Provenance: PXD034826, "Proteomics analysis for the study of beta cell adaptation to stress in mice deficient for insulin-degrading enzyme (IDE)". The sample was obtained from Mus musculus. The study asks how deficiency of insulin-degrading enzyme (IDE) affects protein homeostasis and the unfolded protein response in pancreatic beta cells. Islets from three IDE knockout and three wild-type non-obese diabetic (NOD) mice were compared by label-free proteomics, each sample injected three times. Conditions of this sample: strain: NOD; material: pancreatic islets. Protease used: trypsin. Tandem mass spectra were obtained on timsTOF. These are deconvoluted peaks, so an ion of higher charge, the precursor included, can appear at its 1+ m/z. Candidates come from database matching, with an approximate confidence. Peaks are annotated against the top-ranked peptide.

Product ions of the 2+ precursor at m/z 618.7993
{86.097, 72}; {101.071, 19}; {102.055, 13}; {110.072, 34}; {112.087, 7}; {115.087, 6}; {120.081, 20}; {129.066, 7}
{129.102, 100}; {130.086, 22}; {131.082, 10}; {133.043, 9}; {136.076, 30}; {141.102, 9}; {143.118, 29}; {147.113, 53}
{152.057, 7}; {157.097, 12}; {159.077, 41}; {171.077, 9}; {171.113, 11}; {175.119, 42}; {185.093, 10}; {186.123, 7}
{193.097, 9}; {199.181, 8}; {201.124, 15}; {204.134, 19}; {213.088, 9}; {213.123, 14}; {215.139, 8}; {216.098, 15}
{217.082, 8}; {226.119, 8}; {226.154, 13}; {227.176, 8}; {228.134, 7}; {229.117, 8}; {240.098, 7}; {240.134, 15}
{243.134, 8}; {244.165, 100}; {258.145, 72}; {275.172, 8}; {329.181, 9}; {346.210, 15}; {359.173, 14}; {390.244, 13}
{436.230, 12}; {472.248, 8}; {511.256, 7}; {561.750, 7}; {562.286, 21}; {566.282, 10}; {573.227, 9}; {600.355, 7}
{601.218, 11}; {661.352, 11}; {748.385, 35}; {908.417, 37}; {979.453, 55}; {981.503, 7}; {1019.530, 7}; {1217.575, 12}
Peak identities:
147.113  y1
275.172  y2
346.210  y3
562.286  y5
661.352  y6
748.385  y7
908.417  y8
979.453  y9
159.077  b2
258.145  b3
329.181  b4
129.102  y1-H2O
130.086  y1-NH3
240.134  b3-H2O
131.082  a2
228.134  internal GVA
101.071  Q immonium
133.043  C(cam) immonium
Proposed peptides:
1) TGVAC[Carbamidomethyl]SVSQ[Deamidated]AQK | 0.98
PTMs: carbamidomethylation on C5 and deamidation on Q9
Elemental formula: C49H85N15O20S
Calculated monoisotopic mass: 1235.5816 Da
Precursor mass error: +2.0 ppm
Share of listed intensity explained: 43%
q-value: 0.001
Precursor neutral mass: 1235.584 Da